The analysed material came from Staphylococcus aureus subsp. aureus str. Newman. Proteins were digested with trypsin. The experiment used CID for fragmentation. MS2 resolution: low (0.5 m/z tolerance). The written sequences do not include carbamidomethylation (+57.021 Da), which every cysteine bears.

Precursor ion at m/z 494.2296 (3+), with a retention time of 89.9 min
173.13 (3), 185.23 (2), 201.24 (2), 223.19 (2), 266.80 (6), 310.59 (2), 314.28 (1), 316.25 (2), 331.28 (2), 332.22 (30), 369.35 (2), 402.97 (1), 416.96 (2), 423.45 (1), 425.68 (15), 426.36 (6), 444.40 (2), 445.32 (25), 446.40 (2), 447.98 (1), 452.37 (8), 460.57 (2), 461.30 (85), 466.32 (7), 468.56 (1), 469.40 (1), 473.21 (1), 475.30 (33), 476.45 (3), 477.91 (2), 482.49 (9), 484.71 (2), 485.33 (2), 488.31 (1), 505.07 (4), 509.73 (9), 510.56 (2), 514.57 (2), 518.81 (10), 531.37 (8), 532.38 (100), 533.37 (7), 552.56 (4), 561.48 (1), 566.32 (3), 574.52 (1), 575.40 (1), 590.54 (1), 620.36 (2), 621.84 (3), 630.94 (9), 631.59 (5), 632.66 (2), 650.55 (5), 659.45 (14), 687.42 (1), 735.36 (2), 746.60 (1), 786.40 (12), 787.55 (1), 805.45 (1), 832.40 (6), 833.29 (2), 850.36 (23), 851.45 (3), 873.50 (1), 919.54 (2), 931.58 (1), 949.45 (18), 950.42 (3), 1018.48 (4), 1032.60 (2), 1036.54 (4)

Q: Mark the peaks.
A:
332.22  y(2)+
445.32  y(3)+
532.38  y(4)+
266.80  y(4)++
316.25  y(5)++
630.94  y(10)++
659.45  y(11)++
735.36  b(6)+
850.36  b(7)+
425.68  b(7)++
949.45  b(8)+
475.30  b(8)++
1036.54  b(9)+
518.81  b(9)++
621.84  y(10)-H2O++
832.40  b(7)-H2O+
466.32  b(8)-H2O++
1018.48  b(9)-H2O+
509.73  b(9)-H2O++
566.32  b(10)-H2O++
446.40  y(3)+ M+1
533.37  y(4)+ M+1
833.29  b(7)-H2O+ M+1
851.45  b(7)+ M+1
950.42  b(8)+ M+1

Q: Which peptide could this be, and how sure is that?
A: YGFHDDDVSIFR[+10.0083] [confident, 99%]

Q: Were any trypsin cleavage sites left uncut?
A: None.

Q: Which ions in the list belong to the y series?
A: y2, y3, y4, y5, y10 and y11.

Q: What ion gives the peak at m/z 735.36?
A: At m/z 735.36 the ion is b(6)+, which denotes the first 6 residues (YGFHDD), charge 1+.

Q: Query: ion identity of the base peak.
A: mz=532.38; ion=y(4)+; description=the last 4 residues (SIFR), charge 1+